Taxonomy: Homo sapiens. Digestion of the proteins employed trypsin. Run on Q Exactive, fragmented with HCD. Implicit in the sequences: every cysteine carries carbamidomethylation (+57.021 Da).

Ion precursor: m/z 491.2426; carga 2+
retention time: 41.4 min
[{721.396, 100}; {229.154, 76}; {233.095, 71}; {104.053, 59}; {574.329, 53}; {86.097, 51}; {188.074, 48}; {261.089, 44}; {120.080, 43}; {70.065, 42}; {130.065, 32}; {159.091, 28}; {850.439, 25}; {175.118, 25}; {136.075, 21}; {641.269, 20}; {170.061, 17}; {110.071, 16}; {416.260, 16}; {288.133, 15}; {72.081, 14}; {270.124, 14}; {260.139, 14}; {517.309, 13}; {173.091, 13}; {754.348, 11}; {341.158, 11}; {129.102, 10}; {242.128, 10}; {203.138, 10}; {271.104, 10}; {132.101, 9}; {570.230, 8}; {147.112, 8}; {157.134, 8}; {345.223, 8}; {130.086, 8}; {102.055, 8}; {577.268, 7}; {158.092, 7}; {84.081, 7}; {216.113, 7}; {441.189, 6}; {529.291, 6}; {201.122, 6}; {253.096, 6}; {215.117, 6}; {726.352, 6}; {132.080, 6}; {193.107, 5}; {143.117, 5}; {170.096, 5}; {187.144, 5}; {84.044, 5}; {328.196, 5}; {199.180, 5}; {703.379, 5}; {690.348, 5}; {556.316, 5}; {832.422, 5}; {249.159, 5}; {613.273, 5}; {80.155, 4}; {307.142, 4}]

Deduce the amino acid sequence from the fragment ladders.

From precursor m/z 491.2426 and charge 2+, the neutral mass comes to 980.471 Da.

From the C-terminus, the y series, with water plus one proton (19.018) as its origin:
y1 175.118: +156.100 = R
y3 345.223: +170.105 = maybe A + V, or G + L/I; order not shown
y4 416.260: +71.037 = A
y5 517.309: +101.049 = T
y6 574.329: +57.020 = G
y7 721.396: +147.067 = F
y8 850.439: +129.043 = E
MH+ minus the last y ion: 131.04 = M

Sequence with mass gaps: MEFGTA[gap 170.105]R.

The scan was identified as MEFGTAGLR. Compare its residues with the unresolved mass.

170.105 = GL (calculated 170.106)
Peptide mass: 980.475 Da (calculated).

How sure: firm, 99%
Matched peaks:
y1: 175.118
y3: 345.223
y4: 416.260
y5: 517.309
y6: 574.329
y7: 721.396
y8: 850.439
b2: 261.089
y1-17: 158.092
y3-17: 328.196
y6-18: 556.316
y8-18: 832.422
a2: 233.095
int. TA: 173.091
Imm-E-18: 84.044
Imm-L/I: 86.097
Imm-E: 102.055
Imm-M: 104.053
Imm-F: 120.080